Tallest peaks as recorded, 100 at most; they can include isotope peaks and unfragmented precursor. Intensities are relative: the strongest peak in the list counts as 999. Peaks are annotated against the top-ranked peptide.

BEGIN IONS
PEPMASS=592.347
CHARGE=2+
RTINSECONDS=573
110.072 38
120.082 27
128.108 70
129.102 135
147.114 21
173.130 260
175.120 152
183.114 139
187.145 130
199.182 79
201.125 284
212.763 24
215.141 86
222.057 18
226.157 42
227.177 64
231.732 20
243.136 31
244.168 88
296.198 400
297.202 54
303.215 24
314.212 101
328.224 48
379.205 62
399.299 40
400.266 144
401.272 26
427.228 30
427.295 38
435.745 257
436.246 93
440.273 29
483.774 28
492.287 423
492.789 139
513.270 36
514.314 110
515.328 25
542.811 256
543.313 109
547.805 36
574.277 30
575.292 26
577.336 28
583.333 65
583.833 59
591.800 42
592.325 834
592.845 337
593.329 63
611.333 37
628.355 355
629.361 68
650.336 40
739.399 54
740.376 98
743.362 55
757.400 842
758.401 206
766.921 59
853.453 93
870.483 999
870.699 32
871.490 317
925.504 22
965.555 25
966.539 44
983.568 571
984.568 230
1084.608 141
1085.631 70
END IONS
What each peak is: 175.12: y1, 303.22: y2, 400.27: y3, 514.31: y4, 628.36: y5, 757.40: y6, 379.21: y6^2, 870.48: y7, 435.75: y7^2, 983.57: y8, 492.29: y8^2, 1084.61: y9, 542.81: y9^2, 201.13: b2, 314.21: b3, 427.30: b4, 611.33: y5-NH3, 740.38: y6-NH3, 853.45: y7-NH3, 427.23: y7-NH3^2, 965.56: y8-H2O, 966.54: y8-NH3, 483.77: y8-NH3^2, 183.11: b2-H2O, 296.20: b3-H2O, 173.13: a2, 399.30: a4, 187.15: int(TI-CO), 199.18: int(IL-CO), 215.14: int(TI), 226.16: int(PK), 227.18: int(IL), 243.14: int(LE), 328.22: int(TIL), 297.20: b3-H2O iso1, 401.27: y3 iso1, 436.25: y7^2 iso1, 492.79: y8^2 iso1, 543.31: y9^2 iso1, 629.36: y5 iso1, 758.40: y6 iso1, 871.49: y7 iso1, 984.57: y8 iso1
Suggested sequence: VTILENNPKR (secure, 99%)
Modified residues: none
Molecular formula: C51H90N16O16
Monoisotopic mass: 1182.6721 Da
Share of listed intensity explained: 76%
Backbone bonds with an ion: 9 of 9
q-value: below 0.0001
Source protein: Alanine dehydrogenase (DEACI_1162, A0A8S0W2B4)
Protein's organism: Acididesulfobacillus acetoxydans
Neutral mass: 1182.679 Da

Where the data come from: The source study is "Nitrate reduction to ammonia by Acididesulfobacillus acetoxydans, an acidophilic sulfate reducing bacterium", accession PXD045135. Species sampled: Acididesulfobacillus acetoxydans. Conditions of this sample: strain: DSM 29876; material: cells; medium: anoxic basal medium with glycerol and yeast extract; time: mid-exponential phase; treatment: nitrate as electron acceptor (20 mM nitrate). The enzyme used for digestion was trypsin. For these measurements the instrument was Orbitrap Exploris 480 and fragmentation was done by HCD.